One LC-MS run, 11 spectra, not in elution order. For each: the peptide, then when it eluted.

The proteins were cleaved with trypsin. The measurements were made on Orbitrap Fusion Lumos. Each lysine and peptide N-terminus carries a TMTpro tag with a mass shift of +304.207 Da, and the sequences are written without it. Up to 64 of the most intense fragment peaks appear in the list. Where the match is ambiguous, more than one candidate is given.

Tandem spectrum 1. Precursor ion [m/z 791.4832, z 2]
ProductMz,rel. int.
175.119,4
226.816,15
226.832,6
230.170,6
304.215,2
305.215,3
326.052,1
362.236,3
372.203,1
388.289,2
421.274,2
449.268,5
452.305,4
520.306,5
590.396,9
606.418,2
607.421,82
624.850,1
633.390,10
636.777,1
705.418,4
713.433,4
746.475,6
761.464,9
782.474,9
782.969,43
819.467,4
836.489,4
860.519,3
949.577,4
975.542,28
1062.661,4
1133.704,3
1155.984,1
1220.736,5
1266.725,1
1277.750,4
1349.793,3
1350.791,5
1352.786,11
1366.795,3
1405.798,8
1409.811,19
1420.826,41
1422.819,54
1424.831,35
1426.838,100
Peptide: GSALINDKR
Assignment confidence: 99%
Close rivals: none
Fragment ions: 175.12 = y1 +R | 607.42 = y2 +K | 836.49 = y4 +ND | 949.58 = y5 +I | 1062.66 = y6 +L | 1133.70 = y7 +A | 1220.74 = y8 +S | 362.24 = b1 +G | 449.27 = b2 +S | 520.31 = b3 +A | 633.39 = b4 +L | 746.48 = b5 +I | 860.52 = b6 +N | 975.54 = b7 +D | 590.40 = y2-NH3 | 705.42 = y3-NH3 | 819.47 = y4-NH3 | 421.27 = a2 | 782.47 = precursor-H2O++ | 782.97 = precursor-NH3++ | 305.22 = cleaved tag
Eluted at 44.8 min

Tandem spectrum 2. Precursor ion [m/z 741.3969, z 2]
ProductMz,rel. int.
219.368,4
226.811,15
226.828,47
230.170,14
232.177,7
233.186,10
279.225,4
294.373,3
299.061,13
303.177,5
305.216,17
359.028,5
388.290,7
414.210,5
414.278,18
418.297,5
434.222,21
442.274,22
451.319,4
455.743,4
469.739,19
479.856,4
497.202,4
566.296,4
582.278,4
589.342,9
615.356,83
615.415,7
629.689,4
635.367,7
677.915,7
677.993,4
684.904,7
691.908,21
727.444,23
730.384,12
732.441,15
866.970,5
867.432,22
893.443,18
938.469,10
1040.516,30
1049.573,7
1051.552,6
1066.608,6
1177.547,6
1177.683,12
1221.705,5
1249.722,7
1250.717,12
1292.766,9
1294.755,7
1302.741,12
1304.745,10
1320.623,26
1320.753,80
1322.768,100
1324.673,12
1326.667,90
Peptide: HFYDALQGAR
Assignment confidence: 99%
Close rivals: none
Fragment ions: 303.18 = y3 +GAR | 615.36 = y6 +ALQ | 730.38 = y7 +D | 893.44 = y8 +Y | 1040.52 = y9 +F | 442.27 = b1 +H | 589.34 = b2 +F | 867.43 = b4 +YD | 938.47 = b5 +A | 469.74 = b5++ | 1051.55 = b6 +L | 414.21 = y4-NH3 | 414.28 = a1 | 497.20 = internal FYDA | 305.22 = cleaved tag
Eluted at 53.8 min

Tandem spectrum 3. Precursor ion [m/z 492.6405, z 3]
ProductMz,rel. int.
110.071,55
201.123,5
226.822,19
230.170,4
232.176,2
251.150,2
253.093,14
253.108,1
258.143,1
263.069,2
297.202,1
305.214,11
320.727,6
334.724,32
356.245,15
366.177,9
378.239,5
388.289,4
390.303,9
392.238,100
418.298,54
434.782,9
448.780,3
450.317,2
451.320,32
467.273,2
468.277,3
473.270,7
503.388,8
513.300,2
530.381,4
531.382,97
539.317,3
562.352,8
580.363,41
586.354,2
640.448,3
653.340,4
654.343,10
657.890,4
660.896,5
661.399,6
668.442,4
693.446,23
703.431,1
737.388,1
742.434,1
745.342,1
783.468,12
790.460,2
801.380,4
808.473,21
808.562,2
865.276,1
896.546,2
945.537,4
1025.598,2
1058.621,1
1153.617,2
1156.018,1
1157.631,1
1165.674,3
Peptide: LLHDIEK
Assignment confidence: 99%
Close rivals: none
Fragment ions: 451.32 = y1 +K | 580.36 = y2 +E | 693.45 = y3 +I | 808.47 = y4 +D | 945.54 = y5 +H | 473.27 = y5++ | 1058.62 = y6 +L | 418.30 = b1 +L | 531.38 = b2 +L | 668.44 = b3 +H | 334.72 = b3++ | 783.47 = b4 +D | 392.24 = b4++ | 896.55 = b5 +I | 448.78 = b5++ | 1025.60 = b6 +E | 513.30 = b6++ | 562.35 = y2-H2O | 790.46 = y4-H2O | 390.30 = a1 | 503.39 = a2 | 640.45 = a3 | 251.15 = internal LH | 253.09 = internal HD | 366.18 = internal LHD | 110.07 = Imm-H | 305.21 = cleaved tag
Eluted at 61.9 min

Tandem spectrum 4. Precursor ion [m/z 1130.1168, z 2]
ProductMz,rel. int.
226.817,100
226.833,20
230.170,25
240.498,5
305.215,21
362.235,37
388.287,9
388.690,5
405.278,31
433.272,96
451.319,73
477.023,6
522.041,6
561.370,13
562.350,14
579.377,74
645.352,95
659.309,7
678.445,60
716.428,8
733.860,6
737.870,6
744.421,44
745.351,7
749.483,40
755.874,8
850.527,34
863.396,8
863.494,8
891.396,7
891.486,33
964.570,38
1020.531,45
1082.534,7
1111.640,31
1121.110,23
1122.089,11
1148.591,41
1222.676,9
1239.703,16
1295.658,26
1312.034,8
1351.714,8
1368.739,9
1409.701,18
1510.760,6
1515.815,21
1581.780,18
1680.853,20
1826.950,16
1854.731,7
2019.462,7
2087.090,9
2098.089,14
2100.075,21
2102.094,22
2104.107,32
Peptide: GAPDVFEQFNTAVQK
Assignment confidence: 99%
Close rivals: none
Fragment ions: 451.32 = y1 +K | 579.38 = y2 +Q | 678.45 = y3 +V | 749.48 = y4 +A | 850.53 = y5 +T | 964.57 = y6 +N | 1111.64 = y7 +F | 1239.70 = y8 +Q | 1368.74 = y9 +E | 1515.82 = y10 +F | 1826.95 = y13 +PDV | 362.24 = b1 +G | 433.27 = b2 +A | 645.35 = b4 +PD | 744.42 = b5 +V | 891.49 = b6 +F | 1020.53 = b7 +E | 1148.59 = b8 +Q | 1295.66 = b9 +F | 1409.70 = b10 +N | 1510.76 = b11 +T | 1581.78 = b12 +A | 1680.85 = b13 +V | 561.37 = y2-H2O | 562.35 = y2-NH3 | 1222.68 = y8-NH3 | 1351.71 = y9-NH3 | 405.28 = a2 | 716.43 = a5 | 863.49 = a6 | 1121.11 = precursor-H2O++ | 305.22 = cleaved tag
Eluted at 79.2 min

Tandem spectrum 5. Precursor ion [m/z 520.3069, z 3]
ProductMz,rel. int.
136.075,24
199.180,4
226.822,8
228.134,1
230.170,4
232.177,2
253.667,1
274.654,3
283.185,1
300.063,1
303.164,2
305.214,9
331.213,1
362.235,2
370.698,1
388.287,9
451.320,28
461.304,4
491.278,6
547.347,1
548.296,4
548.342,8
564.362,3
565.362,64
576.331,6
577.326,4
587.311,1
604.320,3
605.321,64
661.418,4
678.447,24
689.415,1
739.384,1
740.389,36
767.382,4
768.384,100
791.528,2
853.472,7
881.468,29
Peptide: GEGGYLLNK
Assignment confidence: 99%
Close rivals: none
Fragment ions: 451.32 = y1 +K | 565.36 = y2 +N | 283.19 = y2++ | 678.45 = y3 +L | 791.53 = y4 +L | 362.24 = b1 +G | 491.28 = b2 +E | 548.30 = b3 +G | 605.32 = b4 +G | 768.38 = b5 +Y | 881.47 = b6 +L | 661.42 = y3-NH3 | 331.21 = y3-NH3++ | 587.31 = b4-H2O | 577.33 = a4 | 740.39 = a5 | 853.47 = a6 | 228.13 = internal LN | 136.08 = Imm-Y | 305.21 = cleaved tag
Eluted at 60.3 min

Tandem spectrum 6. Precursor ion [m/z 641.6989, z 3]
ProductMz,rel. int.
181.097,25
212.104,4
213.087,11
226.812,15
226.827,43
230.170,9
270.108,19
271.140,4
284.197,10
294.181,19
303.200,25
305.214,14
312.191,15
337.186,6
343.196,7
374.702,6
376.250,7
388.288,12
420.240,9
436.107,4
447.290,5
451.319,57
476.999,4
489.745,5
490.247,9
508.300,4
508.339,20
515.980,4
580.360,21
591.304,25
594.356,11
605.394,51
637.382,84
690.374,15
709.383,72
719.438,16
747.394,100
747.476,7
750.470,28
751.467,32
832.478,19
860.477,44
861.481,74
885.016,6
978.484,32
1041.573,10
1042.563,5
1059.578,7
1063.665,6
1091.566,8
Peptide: AAFDPDGLLNPGK
Assignment confidence: 99%
Close rivals: none
Fragment ions: 451.32 = y1 +K | 508.34 = y2 +G | 605.39 = y3 +P | 303.20 = y3++ | 719.44 = y4 +N | 376.25 = b1 +A | 447.29 = b2 +A | 594.36 = b3 +F | 709.38 = b4 +D | 978.48 = b7 +PDG | 1091.57 = b8 +L | 270.11 = internal PDG | 284.20 = internal GLL | 305.21 = cleaved tag
Probable co-eluting peptide: DNGVGIPTILGEK [z=3] - 580.36 = y2 | 591.30 = b3 | 637.38 = y3 | 690.37 = b4 | 747.39 = b5 | 750.47 = y4 | 860.48 = b6
Eluted at 79.2 min

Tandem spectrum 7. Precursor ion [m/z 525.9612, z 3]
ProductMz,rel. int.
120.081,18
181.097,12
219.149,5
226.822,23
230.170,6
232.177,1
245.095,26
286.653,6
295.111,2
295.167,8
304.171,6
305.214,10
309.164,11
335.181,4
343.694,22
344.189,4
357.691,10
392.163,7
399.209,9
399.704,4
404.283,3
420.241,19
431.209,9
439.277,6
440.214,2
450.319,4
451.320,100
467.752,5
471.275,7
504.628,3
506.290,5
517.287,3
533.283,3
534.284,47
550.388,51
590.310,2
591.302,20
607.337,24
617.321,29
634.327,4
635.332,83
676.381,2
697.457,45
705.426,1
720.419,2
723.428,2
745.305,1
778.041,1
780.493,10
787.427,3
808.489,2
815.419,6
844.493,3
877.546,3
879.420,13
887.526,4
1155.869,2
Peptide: DNTPM(ox)FVK
Assignment confidence: 99%
Close rivals: none
Fragment ions: 451.32 = y1 +K | 550.39 = y2 +V | 697.46 = y3 +F | 844.49 = y4 +M(ox) | 471.28 = y5++ +P | 420.24 = b1 +D | 534.28 = b2 +N | 635.33 = b3 +T | 879.42 = b5 +PM(ox) | 780.49 = y4-CH4SO | 877.55 = y5-CH4SO | 439.28 = y5-CH4SO++ | 617.32 = b3-H2O | 815.42 = b5-CH4SO | 506.29 = a2 | 607.34 = a3 | 504.63 = precursor-CH4SO+++ | 245.10 = internal PM(ox) | 295.11 = internal M(ox)F | 392.16 = internal PM(ox)F | 120.08 = Imm-F | 305.21 = cleaved tag
Eluted at 55.7 min

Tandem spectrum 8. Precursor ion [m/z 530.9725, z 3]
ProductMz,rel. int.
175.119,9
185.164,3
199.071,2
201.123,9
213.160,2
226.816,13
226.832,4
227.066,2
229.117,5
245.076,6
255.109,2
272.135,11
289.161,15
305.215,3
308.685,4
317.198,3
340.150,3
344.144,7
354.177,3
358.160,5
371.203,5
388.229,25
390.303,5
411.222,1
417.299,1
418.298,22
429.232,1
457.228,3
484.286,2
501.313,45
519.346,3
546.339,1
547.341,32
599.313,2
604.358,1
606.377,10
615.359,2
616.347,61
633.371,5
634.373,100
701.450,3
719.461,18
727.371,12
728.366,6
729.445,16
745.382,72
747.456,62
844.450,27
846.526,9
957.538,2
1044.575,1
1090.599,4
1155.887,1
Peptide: LESLVEDLVNR
Assignment confidence: 99%
Close rivals: none
Fragment ions: 175.12 = y1 +R | 289.16 = y2 +N | 388.23 = y3 +V | 501.31 = y4 +L | 616.35 = y5 +D | 745.38 = y6 +E | 844.45 = y7 +V | 957.54 = y8 +L | 1044.58 = y9 +S | 418.30 = b1 +L | 547.34 = b2 +E | 634.37 = b3 +S | 747.46 = b4 +L | 846.53 = b5 +V | 1090.60 = b7 +ED | 272.14 = y2-NH3 | 371.20 = y3-NH3 | 484.29 = y4-NH3 | 599.31 = y5-NH3 | 727.37 = y6-H2O | 729.45 = b4-H2O | 390.30 = a1 | 519.35 = a2 | 606.38 = a3 | 719.46 = a4 | 185.16 = internal LV-CO | 201.12 = internal SL | 213.16 = internal LV | 227.07 = internal ED-H2O | 229.12 = internal VE | 245.08 = internal ED | 340.15 = internal EDL-H2O | 344.14 = internal VED | 358.16 = internal EDL | 429.23 = internal ESLV | 457.23 = internal LVED | 305.22 = cleaved tag
Eluted at 91.4 min

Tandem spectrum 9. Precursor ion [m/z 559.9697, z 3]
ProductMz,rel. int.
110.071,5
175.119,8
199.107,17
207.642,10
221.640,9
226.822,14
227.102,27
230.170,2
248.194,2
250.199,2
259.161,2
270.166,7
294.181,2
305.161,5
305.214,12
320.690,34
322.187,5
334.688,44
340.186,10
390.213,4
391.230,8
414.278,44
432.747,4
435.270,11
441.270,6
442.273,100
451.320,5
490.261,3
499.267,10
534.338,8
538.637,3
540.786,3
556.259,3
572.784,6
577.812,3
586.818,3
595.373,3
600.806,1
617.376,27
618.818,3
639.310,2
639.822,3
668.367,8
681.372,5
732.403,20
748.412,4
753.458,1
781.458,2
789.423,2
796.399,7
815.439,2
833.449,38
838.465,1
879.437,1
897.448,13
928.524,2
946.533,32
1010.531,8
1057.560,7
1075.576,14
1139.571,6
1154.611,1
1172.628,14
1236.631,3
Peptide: HPELTDM(ox)VIFR
Assignment confidence: 99%
Close rivals: none
Fragment ions: 175.12 = y1 +R | 322.19 = y2 +F | 435.27 = y3 +I | 534.34 = y4 +V | 681.37 = y5 +M(ox) | 796.40 = y6 +D | 897.45 = y7 +T | 1010.53 = y8 +L | 1139.57 = y9 +E | 1236.63 = y10 +P | 618.82 = y10++ | 442.27 = b1 +H | 221.64 = b1++ | 270.17 = b2++ +P | 668.37 = b3 +E | 334.69 = b3++ | 781.46 = b4 +L | 391.23 = b4++ | 499.27 = b6++ +TD | 572.78 = b7++ +M(ox) | 305.16 = y2-NH3 | 259.16 = y4-NH3++ | 617.38 = y5-CH4SO | 732.40 = y6-CH4SO | 833.45 = y7-CH4SO | 879.44 = y7-H2O | 946.53 = y8-CH4SO | 1075.58 = y9-CH4SO | 1172.63 = y10-CH4SO | 586.82 = y10-CH4SO++ | 432.75 = b5-H2O++ | 490.26 = b6-H2O++ | 414.28 = a1 | 753.46 = a4 | 538.64 = precursor-CH4SO+++ | 199.11 = internal PE-CO | 227.10 = internal PE | 340.19 = internal PEL | 556.26 = internal PELTD | 110.07 = Imm-H | 305.21 = cleaved tag
Eluted at 61.5 min

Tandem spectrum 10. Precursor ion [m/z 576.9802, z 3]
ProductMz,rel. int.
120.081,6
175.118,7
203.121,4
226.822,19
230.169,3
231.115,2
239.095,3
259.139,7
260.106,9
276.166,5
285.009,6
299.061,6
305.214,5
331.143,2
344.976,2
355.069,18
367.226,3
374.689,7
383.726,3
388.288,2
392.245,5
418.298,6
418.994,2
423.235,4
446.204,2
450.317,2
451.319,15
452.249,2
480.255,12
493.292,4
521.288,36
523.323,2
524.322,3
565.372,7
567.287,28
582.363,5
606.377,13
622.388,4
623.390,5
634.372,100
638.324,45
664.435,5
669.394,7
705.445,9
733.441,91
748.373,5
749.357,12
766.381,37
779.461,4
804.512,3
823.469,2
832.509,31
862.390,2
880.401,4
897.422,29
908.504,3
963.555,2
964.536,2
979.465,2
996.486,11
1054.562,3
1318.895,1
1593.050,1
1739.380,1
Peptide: SELVVMQASGFTR
Assignment confidence: 99%
Close rivals: none
Fragment ions: 175.12 = y1 +R | 276.17 = y2 +T | 423.24 = y3 +F | 480.26 = y4 +G | 567.29 = y5 +S | 638.32 = y6 +A | 766.38 = y7 +Q | 897.42 = y8 +M | 996.49 = y9 +V | 392.25 = b1 +S | 521.29 = b2 +E | 634.37 = b3 +L | 733.44 = b4 +V | 832.51 = b5 +V | 963.56 = b6 +M | 259.14 = y2-NH3 | 748.37 = y7-H2O | 749.36 = y7-NH3 | 374.69 = y7-H2O++ | 880.40 = y8-NH3 | 979.47 = y9-NH3 | 493.29 = a2 | 606.38 = a3 | 705.45 = a4 | 804.51 = a5 | 203.12 = internal VM-CO | 231.12 = internal VM | 260.11 = internal MQ | 331.14 = internal MQA | 120.08 = Imm-F | 305.21 = cleaved tag
Probable co-eluting peptide: IFVDEGPSMK [z=3] - 451.32 = y1 | 582.36 = y2 | 664.44 = b3 | 669.39 = y3 | 779.46 = b4 | 823.47 = y5 | 908.50 = b5
Eluted at 71.9 min

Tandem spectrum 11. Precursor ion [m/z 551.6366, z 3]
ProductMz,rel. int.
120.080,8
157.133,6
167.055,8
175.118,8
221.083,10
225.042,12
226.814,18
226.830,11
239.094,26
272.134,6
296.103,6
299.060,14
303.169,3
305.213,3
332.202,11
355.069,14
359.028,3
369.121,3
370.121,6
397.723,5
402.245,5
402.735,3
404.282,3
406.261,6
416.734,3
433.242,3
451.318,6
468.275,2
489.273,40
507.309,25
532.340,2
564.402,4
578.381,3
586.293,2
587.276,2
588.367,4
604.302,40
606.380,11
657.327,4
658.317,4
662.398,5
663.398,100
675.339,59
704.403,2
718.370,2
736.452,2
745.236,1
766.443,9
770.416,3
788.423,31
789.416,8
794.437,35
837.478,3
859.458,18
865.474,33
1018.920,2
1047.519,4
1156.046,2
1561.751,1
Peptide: TTVGMALADSLNR
Assignment confidence: 99%
Close rivals: none
Fragment ions: 175.12 = y1 +R | 402.25 = y3 +LN | 489.27 = y4 +S | 604.30 = y5 +D | 675.34 = y6 +A | 788.42 = y7 +L | 859.46 = y8 +A | 1047.52 = y10 +GM | 406.26 = b1 +T | 507.31 = b2 +T | 606.38 = b3 +V | 663.40 = b4 +G | 794.44 = b5 +M | 865.47 = b6 +A | 272.13 = y2-NH3 | 586.29 = y5-H2O | 587.28 = y5-NH3 | 657.33 = y6-H2O | 658.32 = y6-NH3 | 770.42 = y7-H2O | 588.37 = b3-H2O | 578.38 = a3 | 766.44 = a5 | 837.48 = a6 | 305.21 = cleaved tag
Eluted at 71.6 min